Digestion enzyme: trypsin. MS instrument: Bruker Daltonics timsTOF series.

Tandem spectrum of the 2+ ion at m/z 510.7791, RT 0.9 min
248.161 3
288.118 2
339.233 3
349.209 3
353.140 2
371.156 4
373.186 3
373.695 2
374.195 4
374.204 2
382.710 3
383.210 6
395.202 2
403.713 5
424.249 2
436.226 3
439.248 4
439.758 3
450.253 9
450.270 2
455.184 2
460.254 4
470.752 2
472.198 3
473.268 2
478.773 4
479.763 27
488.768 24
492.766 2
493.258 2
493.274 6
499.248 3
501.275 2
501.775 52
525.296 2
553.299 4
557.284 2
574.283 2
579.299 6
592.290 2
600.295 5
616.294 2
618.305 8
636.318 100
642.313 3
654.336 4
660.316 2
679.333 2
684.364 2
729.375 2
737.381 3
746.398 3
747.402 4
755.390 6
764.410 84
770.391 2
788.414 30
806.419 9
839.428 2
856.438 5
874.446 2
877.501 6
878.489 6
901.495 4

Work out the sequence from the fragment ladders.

Precursor m/z 510.7791 at 2+ works out to 1019.544 Da neutral mass.

y ladder, starting at 19.018 for water plus a proton, read from the C-terminus:
y2 248.161: +229.143 = a gap (could be K + T, in either order)
y3 349.209: +101.048 = T
y4 450.253: +101.044 = T
y5 579.299: +129.046 = E
y6 636.318: +57.019 = G
y7 764.410: +128.092 = K
y8 877.501: +113.091 = L/I
What is left from the last y ion to MH+: 143.05 = T with the terminal +42.01

Reading, N- to C-terminus: [+42.0106]-TLKGETT[229.143] (unresolved stretches are given as masses). Each L may be isoleucine.

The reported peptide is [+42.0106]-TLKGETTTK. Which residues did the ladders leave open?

229.143 Da is TK, whose residues add up to 229.143.
Total: 1019.550 Da calculated, 1019.544 Da from the precursor.

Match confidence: 90%
Fragment annotation: {"248.161": "y2", "349.209": "y3", "450.253": "y4", "579.299": "y5", "636.318": "y6", "764.410": "y7", "382.710": "y7^2", "877.501": "y8", "439.248": "y8^2", "874.446": "b8", "618.305": "y6-H2O", "746.398": "y7-H2O", "747.402": "y7-NH3", "374.195": "y7-NH3^2", "424.249": "b4-H2O", "553.299": "b5-H2O", "654.336": "b6-H2O", "755.390": "b7-H2O", "856.438": "b8-H2O", "501.775": "precursor-H2O^2", "288.118": "int. GET"}